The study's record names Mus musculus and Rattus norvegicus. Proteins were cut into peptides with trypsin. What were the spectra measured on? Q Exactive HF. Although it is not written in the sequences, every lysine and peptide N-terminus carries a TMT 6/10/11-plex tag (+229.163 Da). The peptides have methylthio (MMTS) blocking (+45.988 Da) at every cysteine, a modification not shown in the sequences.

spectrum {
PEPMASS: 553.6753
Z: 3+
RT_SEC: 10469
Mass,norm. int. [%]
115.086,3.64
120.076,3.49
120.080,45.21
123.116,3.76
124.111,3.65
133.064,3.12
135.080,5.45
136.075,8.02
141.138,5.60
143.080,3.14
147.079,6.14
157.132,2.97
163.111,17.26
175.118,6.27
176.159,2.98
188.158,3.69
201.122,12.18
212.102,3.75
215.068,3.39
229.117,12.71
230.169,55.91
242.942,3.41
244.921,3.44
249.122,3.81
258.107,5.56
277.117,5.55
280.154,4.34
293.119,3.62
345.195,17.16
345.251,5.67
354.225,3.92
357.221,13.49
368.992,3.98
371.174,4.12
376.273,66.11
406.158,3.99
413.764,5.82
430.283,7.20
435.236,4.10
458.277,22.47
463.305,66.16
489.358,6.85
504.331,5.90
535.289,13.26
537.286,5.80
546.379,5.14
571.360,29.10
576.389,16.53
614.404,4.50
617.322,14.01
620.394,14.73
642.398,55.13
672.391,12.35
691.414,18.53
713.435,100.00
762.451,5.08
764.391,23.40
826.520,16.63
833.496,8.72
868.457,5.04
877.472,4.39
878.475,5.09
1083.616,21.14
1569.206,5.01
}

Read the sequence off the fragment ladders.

The precursor sits at m/z 553.6753 with charge 3+, so the neutral mass is 1658.004 Da.

With water plus a proton (19.018) as the starting point, the y ladder from the C-terminus reads:
y1 376.273: +357.255 = K(+229.16)
y2 463.305: +87.032 = S
y3 576.389: +113.084 = L/I
y4 691.414: +115.025 = D
y5 762.451: +71.037 = A
Difference between MH+ and the last y ion: 896.56 = a stretch of undetermined residues

Reading the b ions from the N-terminus, with a proton (1.007) as the start:
b1 345.195: +344.188 = D with the terminal +229.16
b2 458.277: +113.082 = L/I
b3 571.360: +113.083 = L/I
b4 642.398: +71.038 = A
b5 713.435: +71.037 = A
b6 826.520: +113.085 = L/I
b? 1083.616: +257.096 = maybe E + Q; order not shown
End of the b ladder to MH+ - H2O: 557.38 = a stretch of undetermined residues

Between the cleavages of b 826.520 and y 762.451, by the precursor mass: 71.05 = A

It matches DILAAIAADLSK, which is 1658.002 Da by calculation. The masses do not tell L from I, so that choice is not read from the ladders.

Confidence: 90%
Ion assignments: 115.086 is internal-AA-CO; 143.080 is internal-AA; 201.122 is internal-LS; 229.117 is internal-DL; 230.169 is cleaved tag; 258.107 is internal-AAD; 345.195 is b1; 376.273 is y1; 430.283 is a2; 458.277 is b2; 463.305 is y2; 571.360 is b3; 576.389 is y3; 614.404 is a4; 642.398 is b4; 691.414 is y4; 713.435 is b5; 762.451 is y5; 826.520 is b6; 1083.616 is b9